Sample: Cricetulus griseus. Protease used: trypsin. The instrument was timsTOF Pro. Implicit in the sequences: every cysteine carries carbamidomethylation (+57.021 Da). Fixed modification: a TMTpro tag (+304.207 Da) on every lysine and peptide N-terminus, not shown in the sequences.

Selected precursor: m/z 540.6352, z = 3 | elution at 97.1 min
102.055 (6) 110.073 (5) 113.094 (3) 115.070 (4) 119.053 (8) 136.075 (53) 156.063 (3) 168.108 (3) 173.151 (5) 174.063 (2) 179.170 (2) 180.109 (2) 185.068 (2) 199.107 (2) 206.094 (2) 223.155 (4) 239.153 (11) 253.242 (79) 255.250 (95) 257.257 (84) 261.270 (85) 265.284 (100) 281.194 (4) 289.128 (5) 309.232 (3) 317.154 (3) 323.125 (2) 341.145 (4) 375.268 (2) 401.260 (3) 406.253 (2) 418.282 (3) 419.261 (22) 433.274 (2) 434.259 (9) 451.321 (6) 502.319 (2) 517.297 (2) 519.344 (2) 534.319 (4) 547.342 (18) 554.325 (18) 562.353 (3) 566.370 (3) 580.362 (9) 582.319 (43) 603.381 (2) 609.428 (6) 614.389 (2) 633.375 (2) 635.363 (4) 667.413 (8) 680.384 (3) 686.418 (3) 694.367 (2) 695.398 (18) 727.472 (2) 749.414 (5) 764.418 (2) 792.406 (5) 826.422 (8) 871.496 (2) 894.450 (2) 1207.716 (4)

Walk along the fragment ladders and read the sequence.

Given a precursor m/z of 540.6352 and a charge of 3+, the neutral mass equals 1618.884 Da.

y series, read from the C-terminus, starting from water plus a proton (19.018):
y1 451.321: +432.303 = K(+304.21)
y2 580.362: +129.041 = E
y4 826.422: +246.060 = a gap that could be D + M
From the final y ion to the whole peptide (MH+): 793.47 = residues not identified by this step

b-ion ladder, read starting at the N-terminus, from a single proton (1.007):
b1 419.261: +418.254 = N with the terminal +304.21
b2 582.319: +163.058 = Y
b3 695.398: +113.079 = L/I

The complement of y 826.422 lies 99.08 from b 695.398: V

Partial sequence: NYLV<gap 246.060>EK. Each L may be isoleucine.

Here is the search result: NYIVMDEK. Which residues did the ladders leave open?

246.060: MD, 246.067 by calculation
Peptide mass: 1618.889 Da (calculated).

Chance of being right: 0.99
Fragment annotation:
  451.321 y1
  580.362 y2
  826.422 y4
  419.261 b1
  582.319 b2
  695.398 b3
  562.353 y2-H2O
  554.325 a2
  667.413 a3
  102.055 imm E
  136.075 imm Y